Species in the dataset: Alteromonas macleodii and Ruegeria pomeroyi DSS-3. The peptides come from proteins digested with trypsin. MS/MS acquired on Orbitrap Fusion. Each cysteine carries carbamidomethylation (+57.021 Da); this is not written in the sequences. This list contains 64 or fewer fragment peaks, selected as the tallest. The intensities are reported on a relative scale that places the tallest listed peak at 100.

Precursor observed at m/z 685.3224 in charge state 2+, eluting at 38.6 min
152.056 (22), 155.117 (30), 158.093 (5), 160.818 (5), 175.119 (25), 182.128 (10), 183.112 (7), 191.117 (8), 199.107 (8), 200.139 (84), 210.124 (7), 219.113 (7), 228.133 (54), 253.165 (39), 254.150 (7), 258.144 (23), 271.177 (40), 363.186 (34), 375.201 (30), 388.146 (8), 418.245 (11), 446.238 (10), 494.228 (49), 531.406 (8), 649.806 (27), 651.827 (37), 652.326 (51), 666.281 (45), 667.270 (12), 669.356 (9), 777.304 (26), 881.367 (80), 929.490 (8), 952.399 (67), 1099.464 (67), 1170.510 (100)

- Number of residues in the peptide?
  Residue count: 13.

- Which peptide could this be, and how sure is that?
  AKAFASQGDMSEK
Reliability: 0.99

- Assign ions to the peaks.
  [(182.128, "b2-H2O+"), (183.112, "b2-NH3+"), (191.117, "internal AF-CO"), (200.139, "b2+"), (219.113, "internal AF"), (253.165, "b3-H2O+"), (254.150, "b3-NH3+"), (258.144, "y2-H2O+"), (271.177, "b3+"), (363.186, "y3+"), (388.146, "internal SQGD"), (418.245, "b4+"), (494.228, "y4+"), (649.806, "y12++"), (666.281, "y6+"), (777.304, "y7-NH3+"), (881.367, "y8+"), (952.399, "y9+"), (1099.464, "y10+"), (1170.510, "y11+")]

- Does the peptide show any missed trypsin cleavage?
  1 missed, following K2.